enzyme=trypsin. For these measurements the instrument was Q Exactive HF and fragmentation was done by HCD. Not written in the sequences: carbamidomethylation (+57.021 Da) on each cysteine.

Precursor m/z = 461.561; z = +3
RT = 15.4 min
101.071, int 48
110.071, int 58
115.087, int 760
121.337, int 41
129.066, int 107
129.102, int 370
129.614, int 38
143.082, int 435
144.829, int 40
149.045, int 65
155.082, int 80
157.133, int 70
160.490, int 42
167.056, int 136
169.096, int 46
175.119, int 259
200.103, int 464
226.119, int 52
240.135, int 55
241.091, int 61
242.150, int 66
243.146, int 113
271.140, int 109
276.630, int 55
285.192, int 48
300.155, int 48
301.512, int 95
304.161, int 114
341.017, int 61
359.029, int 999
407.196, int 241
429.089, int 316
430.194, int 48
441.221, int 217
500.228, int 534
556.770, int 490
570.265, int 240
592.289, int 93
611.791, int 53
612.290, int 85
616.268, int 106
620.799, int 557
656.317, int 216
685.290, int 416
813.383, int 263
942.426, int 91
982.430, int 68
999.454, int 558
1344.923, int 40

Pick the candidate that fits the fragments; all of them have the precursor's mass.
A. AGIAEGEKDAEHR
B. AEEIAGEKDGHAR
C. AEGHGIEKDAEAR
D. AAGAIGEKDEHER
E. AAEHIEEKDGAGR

D
Counting the matched b and y ions gives 5 for A, 2 for B, 2 for C, 17 for D and 4 for E.

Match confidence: 99%
Peaks accounted for: internal-AG-28 (101.071) | imm H (110.071) | a2 (115.087) | internal-AG (129.066) | b2 (143.082) | y1 (175.119) | b3 (200.103) | internal-GAI (242.150) | a4 (243.146) | b4 (271.140) | y4-18^2+ (276.630) | internal-IGE (300.155) | y2 (304.161) | y6^2+ (407.196) | internal-GEKD (430.194) | y3 (441.221) | y8^2+ (500.228) | y9^2+ (556.770) | y4 (570.265) | y10^2+ (592.289) | y11-18^2+ (611.791) | y11-17^2+ (612.290) | y11^2+ (620.799) | y12^2+ (656.317) | y5 (685.290) | y6 (813.383) | y7 (942.426) | y8-17 (982.430) | y8 (999.454)